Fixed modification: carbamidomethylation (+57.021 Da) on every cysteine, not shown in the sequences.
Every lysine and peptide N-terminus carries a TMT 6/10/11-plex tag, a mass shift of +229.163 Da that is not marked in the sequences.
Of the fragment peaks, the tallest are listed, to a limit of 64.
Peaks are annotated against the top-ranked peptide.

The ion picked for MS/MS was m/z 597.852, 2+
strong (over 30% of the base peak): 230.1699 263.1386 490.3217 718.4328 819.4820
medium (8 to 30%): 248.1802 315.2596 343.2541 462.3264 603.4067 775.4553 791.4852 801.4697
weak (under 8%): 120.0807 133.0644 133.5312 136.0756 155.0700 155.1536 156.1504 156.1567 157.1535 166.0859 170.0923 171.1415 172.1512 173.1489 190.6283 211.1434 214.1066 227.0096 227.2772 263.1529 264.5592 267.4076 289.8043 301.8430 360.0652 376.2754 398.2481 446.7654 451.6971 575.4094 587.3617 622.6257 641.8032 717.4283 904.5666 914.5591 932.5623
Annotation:
* 166.09 = y1
* 263.14 = y2
* 343.25 = b1
* 490.32 = b2
* 603.41 = b3
* 718.43 = b4
* 819.48 = b5
* 932.56 = b6
* 801.47 = b5-H2O
* 914.56 = b6-H2O
* 315.26 = a1
* 462.33 = a2
* 575.41 = a3
* 791.49 = a5
* 904.57 = a6
* 211.14 = internal LP
* 120.08 = immonium F
* 230.17 = tag ion
Call: LFLDTLPF (99%)
Modifications: only the fixed ones | Share of listed intensity explained: 82% | Backbone bonds with an ion: 7 of 7 | Neutral mass: 1193.689 Da | Stretches of unproven order: none

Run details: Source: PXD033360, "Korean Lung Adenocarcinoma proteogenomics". Species of origin: Homo sapiens. Experimental condition: material: lung tissue; clinical group: never-smoker lung adenocarcinoma without EGFR or ALK alteration; extract: tryptic peptides, high-pH reversed-phase fraction, global proteome; fraction: 23. Protein cleavage by trypsin. Spectra from Q Exactive, fragmentation method HCD.